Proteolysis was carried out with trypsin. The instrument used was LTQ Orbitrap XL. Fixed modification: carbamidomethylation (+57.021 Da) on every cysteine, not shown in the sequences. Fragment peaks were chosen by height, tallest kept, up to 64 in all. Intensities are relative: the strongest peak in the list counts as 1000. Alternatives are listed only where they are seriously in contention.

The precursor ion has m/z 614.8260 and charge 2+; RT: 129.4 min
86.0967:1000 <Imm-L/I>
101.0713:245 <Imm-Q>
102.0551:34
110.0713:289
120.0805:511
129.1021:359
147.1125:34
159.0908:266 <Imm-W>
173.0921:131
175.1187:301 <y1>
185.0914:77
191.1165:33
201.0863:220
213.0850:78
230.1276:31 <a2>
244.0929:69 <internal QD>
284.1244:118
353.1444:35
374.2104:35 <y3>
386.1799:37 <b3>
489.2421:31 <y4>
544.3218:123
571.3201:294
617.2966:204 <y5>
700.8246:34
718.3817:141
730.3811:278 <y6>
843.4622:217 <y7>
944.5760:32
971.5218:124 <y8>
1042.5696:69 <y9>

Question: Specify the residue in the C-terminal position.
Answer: R (arginine).

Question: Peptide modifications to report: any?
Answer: No, there is none to report.

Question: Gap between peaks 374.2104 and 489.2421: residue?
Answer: Between the peaks lies a gap of 115.0317, matching aspartate (D), for which the residue mass is 115.0269.

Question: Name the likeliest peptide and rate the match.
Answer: {"WAQLLQDAQR": "99%"}

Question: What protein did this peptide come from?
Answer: DNA polymerase III subunit delta (holA, Q88DM9), residues 302 to 311.